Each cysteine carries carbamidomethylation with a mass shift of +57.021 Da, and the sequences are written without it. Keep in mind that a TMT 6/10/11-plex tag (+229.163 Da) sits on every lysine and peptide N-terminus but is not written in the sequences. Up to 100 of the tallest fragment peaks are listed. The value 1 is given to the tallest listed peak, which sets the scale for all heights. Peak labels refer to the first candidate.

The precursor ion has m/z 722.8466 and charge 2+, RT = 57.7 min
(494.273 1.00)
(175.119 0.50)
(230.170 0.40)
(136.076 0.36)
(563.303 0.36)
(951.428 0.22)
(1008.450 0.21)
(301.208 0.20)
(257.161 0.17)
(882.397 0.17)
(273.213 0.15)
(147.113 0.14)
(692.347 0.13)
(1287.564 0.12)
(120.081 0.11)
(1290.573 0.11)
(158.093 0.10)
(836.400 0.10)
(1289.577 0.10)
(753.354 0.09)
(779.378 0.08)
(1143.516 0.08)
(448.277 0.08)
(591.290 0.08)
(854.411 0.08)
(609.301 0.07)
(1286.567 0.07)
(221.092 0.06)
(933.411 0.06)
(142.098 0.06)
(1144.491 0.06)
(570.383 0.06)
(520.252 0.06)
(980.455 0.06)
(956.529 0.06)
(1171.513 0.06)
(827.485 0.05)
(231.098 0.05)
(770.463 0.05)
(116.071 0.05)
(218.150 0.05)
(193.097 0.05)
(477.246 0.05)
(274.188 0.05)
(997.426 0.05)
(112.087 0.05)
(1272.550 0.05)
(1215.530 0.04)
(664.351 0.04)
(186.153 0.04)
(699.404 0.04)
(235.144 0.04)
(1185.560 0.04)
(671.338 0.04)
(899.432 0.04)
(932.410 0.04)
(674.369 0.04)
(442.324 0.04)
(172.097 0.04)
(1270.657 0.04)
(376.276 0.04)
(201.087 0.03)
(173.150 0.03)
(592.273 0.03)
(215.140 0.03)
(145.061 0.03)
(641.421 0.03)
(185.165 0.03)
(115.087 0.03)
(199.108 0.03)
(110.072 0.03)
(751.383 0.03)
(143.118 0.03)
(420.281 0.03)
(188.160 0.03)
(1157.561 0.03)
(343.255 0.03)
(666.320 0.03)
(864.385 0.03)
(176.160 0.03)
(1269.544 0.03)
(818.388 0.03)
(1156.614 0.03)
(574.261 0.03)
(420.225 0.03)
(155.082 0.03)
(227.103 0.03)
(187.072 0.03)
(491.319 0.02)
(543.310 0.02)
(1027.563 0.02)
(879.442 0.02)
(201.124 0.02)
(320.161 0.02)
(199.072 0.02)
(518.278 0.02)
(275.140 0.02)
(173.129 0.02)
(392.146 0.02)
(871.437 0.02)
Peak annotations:
- 112.087: Imm-R-NH3
- 120.081: Imm-F
- 136.076: Imm-Y
- 145.061: internal SG
- 158.093: y1-NH3
- 175.119: y1
- 193.097: internal GY-CO
- 221.092: internal GY
- 230.170: intact tag
- 257.161: y2-NH3
- 273.213: a1
- 274.188: y2
- 301.208: b1
- 320.161: internal GYV
- 392.146: internal FDE
- 420.225: y3-NH3
- 420.281: a2
- 448.277: b2
- 477.246: y4-NH3
- 494.273: y4
- 563.303: b3
- 592.273: y5-NH3
- 609.301: y5
- 664.351: a4
- 666.320: y6
- 692.347: b4
- 751.383: a5
- 753.354: y7
- 779.378: b5
- 818.388: b6-H2O
- 836.400: b6
- 864.385: y8-H2O
- 882.397: y8
- 933.411: b7-H2O
- 951.428: b7
- 980.455: a8
- 997.426: y9
- 1008.450: b8
- 1143.516: a9
- 1144.491: y10
- 1171.513: b9
Best candidate: AFDESGN(deam)GYVR (confidence 0.99)
Modified residues: deamidation on N7
Theoretical neutral mass: 1443.6833 Da
Intensity explained: 68%
Bond coverage: 10 of 10
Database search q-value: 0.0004
Measured neutral mass: 1443.679 Da
Order not fixed by the main ion series: none

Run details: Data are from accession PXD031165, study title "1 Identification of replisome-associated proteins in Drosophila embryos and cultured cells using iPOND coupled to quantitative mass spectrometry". The sample under study is from Drosophila melanogaster. Cleaved with trypsin. Ions fragmented via HCD.